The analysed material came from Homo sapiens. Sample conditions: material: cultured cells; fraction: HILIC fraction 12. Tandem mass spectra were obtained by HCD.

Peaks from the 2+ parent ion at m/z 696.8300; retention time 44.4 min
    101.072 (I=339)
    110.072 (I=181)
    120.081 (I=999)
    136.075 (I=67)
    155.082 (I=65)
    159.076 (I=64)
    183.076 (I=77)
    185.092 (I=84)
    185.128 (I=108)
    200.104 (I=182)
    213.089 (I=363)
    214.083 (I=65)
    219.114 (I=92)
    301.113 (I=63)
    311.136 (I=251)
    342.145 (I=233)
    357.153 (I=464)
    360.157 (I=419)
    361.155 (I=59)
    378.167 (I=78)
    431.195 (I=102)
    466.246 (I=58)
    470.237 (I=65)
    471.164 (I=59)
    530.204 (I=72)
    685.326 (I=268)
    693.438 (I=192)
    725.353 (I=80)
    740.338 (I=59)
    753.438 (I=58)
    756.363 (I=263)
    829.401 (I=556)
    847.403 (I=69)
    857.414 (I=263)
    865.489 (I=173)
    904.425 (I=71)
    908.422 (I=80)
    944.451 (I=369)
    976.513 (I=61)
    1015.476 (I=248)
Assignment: ETFASTASQLHSN [confident, 99%]
Mods: none; Cleavages seen: 7 of 12; From protein: Aminopeptidase B (RNPEP, Q9H4A4); Species: Homo sapiens
Fragment matches: 101.072 Q immonium | 110.072 H immonium | 120.081 F immonium | 159.076 internal-AS | 213.089 b2-H2O | 219.114 internal-FA | 357.153 y3 | 360.157 b3-H2O | 378.167 b3 | 431.195 b4-H2O | 470.237 y4 | 685.326 y6 | 756.363 y7 | 857.414 y8 | 944.451 y9 | 1015.476 y10